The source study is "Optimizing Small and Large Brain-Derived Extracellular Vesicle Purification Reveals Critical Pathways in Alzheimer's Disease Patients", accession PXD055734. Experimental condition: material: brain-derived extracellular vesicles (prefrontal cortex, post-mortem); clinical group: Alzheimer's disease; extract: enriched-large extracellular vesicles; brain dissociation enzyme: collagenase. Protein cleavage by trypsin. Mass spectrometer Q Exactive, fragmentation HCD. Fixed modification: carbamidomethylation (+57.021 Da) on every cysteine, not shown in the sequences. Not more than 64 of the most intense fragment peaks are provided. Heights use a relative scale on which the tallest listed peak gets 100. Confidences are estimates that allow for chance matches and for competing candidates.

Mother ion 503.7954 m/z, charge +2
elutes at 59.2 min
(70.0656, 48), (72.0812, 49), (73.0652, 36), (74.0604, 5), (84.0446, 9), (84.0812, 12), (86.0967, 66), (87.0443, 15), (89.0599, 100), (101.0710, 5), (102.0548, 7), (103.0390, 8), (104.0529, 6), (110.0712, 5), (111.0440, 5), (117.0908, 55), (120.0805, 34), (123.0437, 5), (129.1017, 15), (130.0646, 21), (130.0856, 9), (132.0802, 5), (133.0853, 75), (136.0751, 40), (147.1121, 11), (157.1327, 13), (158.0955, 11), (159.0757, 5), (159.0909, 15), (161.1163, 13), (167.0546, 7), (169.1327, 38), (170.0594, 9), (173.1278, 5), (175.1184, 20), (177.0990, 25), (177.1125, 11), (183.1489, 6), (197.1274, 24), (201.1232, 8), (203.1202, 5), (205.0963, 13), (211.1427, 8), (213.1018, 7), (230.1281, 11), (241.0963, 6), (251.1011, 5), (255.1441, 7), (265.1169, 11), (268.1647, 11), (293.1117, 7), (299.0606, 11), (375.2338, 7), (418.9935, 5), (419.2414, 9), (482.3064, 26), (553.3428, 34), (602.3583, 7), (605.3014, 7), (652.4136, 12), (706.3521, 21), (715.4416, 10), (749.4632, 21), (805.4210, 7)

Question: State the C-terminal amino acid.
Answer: Arginine, symbol R.

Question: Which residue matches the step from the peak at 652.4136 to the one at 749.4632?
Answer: The residue matching the gap of 97.0496 is proline (P), residue mass 97.0528.

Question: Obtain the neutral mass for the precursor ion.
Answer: Computed: 1005.576 Da. Method: (m/z − 1.00728) × 2.

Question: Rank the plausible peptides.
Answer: WAPVAPLPR
Reliability: 99%
Alternatives: none

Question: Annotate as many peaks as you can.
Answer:
Imm-P 70.0656
Imm-V 72.0812
Imm-L/I 86.0967
Imm-W 159.0909
y1 175.1184
a2 230.1281
y2-NH3 255.1441
APV internal 268.1647
y7++ 375.2338
y4 482.3064
y5 553.3428
y6 652.4136
y7 749.4632

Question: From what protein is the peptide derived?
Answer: Kelch repeat and BTB domain-containing protein 11 (KBTBD11, O94819), residues 435 to 443.

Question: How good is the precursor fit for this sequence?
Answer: Calculated m/z: 503.7953; error: +0.3 ppm.

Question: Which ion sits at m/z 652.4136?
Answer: m/z 652.4136 represents y6, namely the last 6 residues (VAPLPR), charge 1+.